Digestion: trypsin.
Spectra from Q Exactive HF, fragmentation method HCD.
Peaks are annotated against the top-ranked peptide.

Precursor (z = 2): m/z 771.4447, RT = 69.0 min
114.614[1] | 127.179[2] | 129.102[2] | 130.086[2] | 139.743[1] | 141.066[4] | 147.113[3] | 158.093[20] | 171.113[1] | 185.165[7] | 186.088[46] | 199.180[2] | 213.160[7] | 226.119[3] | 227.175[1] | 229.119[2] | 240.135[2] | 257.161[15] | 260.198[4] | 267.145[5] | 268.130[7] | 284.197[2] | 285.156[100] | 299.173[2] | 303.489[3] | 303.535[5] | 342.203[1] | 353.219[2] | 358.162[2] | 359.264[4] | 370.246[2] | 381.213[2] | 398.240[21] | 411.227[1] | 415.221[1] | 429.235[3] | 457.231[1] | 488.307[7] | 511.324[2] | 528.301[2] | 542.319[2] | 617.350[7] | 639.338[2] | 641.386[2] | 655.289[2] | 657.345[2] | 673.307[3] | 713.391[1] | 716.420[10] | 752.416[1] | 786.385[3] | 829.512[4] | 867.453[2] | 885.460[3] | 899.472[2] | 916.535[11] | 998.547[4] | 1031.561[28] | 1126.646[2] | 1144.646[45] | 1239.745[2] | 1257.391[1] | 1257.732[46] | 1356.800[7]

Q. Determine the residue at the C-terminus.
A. Lysine, i.e. K.

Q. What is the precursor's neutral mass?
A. M = (m/z − 1.00728) × 2 = 1540.875 Da.

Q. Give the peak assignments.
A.
* 147.113 = y1+
* 260.198 = y2+
* 359.264 = y3+
* 488.307 = y4+
* 617.350 = y5+
* 716.420 = y6+
* 916.535 = y8+
* 1031.561 = y9+
* 1144.646 = y10+
* 1257.732 = y11+
* 1356.800 = y12+
* 186.088 = b2+
* 285.156 = b3+
* 398.240 = b4+
* 511.324 = b5+
* 713.391 = b7+
* 129.102 = y1-H2O+
* 130.086 = y1-NH3+
* 1126.646 = y10-H2O+
* 267.145 = b3-H2O+
* 268.130 = b3-NH3+
* 381.213 = b4-NH3+
* 158.093 = a2+
* 257.161 = a3+
* 370.246 = a4+
* 171.113 = int(AV)
* 185.165 = int(VI-CO)
* 199.180 = int(II-CO)
* 213.160 = int(VI)
* 227.175 = int(II)
* 229.119 = int(ID)
* 284.197 = int(AVI)
* 342.203 = int(IID)
* 358.162 = int(VEE)
* 415.221 = int(DSIV)
* 429.235 = int(IIDS)
* 457.231 = int(VEEV)

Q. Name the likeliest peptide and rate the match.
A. NAVIIDSIVEEVLK
Confidence in the match: almost certain
Not ruled out: none